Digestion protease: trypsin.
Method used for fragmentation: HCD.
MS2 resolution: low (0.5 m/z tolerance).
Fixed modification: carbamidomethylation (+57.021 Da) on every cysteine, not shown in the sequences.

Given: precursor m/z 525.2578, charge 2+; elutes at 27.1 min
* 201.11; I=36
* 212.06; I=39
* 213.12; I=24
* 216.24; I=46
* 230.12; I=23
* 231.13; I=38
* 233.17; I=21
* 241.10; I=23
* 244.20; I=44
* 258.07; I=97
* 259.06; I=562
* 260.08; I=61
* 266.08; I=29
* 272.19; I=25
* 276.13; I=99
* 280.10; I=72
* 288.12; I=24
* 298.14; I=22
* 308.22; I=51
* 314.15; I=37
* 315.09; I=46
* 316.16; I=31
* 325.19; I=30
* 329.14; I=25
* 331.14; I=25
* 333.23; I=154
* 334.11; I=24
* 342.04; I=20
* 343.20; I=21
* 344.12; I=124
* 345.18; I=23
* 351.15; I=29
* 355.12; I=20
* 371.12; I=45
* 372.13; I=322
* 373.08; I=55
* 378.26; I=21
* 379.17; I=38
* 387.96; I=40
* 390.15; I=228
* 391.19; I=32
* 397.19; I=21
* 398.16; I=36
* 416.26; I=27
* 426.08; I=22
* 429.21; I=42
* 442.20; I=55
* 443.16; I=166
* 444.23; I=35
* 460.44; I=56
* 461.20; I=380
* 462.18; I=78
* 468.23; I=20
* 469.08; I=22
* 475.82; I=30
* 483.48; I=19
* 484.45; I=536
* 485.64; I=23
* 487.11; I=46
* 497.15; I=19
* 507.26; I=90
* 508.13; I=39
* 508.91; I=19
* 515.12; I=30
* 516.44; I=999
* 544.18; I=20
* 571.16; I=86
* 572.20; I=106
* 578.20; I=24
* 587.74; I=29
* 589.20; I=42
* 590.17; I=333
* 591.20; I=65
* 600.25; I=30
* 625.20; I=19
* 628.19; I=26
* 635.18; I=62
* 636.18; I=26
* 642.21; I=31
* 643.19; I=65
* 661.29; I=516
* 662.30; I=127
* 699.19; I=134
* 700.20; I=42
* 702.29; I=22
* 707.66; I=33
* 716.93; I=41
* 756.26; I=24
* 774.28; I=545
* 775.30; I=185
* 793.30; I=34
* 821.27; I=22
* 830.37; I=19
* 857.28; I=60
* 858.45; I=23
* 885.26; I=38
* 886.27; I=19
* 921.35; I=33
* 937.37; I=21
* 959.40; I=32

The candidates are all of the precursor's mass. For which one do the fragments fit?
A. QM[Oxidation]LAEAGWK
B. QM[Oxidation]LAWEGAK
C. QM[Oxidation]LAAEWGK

A, i.e. QM[Oxidation]LAEAGWK. b and y ions matched to peaks: 14 for A, 10 for B and 11 for C.

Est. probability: 0.99
Assignments:
b2-18 258.07
b2-17 259.06
b2 276.13
y2 333.23
b3-18 371.12
y3-18 or b3-17 372.13
y3 390.15
y3 iso1 391.19
b4-18 442.20
b4-17 443.16
y4 461.20
y4 iso1 462.18
parent-18^2+ 516.44
b5-18 571.16
b5-17 or y5-18 572.20
b5 589.20
y5 590.17
y5 iso1 591.20
b6-18 642.21
y6 661.29
y6 iso1 662.30
b7-18 699.19
y7 774.28
y7 iso1 775.30
b8-18 885.26
y8 921.35